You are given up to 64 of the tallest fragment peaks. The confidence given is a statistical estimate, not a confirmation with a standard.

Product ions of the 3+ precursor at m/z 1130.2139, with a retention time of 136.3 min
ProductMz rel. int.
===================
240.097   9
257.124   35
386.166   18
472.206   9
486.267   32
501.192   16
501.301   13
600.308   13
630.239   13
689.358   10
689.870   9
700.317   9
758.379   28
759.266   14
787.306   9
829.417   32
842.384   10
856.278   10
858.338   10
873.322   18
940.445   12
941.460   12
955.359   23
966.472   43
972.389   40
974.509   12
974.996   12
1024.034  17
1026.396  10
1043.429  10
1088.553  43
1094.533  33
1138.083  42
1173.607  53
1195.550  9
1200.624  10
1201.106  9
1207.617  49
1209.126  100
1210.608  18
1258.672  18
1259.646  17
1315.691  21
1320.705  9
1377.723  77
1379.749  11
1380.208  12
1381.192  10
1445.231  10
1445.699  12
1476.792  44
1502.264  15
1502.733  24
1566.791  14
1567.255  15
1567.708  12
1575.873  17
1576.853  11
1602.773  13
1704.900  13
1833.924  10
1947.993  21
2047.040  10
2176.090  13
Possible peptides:
1. NAAEDEENVAAVEVNEEVVGILQHASANPVDR (99%)
Calculated mass: 3387.6179 Da
Explained intensity: 77%
Cleavages seen: 25 of 31
Precursor neutral mass: 3387.620 Da
Order not shown by the fragments: N1-A3, S26-A27, P29-R32
Explained peaks:
240.097: b3-NH3
257.124: b3
386.166: b4
472.206: internal EENV
486.267: y4
501.192: b5
600.308: y5
630.239: b6
689.358: y13^2
758.379: y7
759.266: b7
829.417: y8
873.322: b8
955.359: b9-NH3
966.472: y9
972.389: b9
974.509: y18^2
1024.034: y19^2
1026.396: b10-NH3
1043.429: b10
1088.553: y20^2
1094.533: y10
1138.083: y21^2
1173.607: y22^2
1200.624: y23-NH3^2
1207.617: y11
1209.126: y23^2
1258.672: y24^2
1315.691: y25^2
1320.705: y12
1377.723: y13
1380.208: y26^2
1476.792: y14
1575.873: y15
1704.900: y16
1833.924: y17
1947.993: y18
2047.040: y19
2176.090: y20

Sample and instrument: Origin (species): Arabidopsis thaliana. The protease used was trypsin. These spectra were measured on Q Exactive Plus.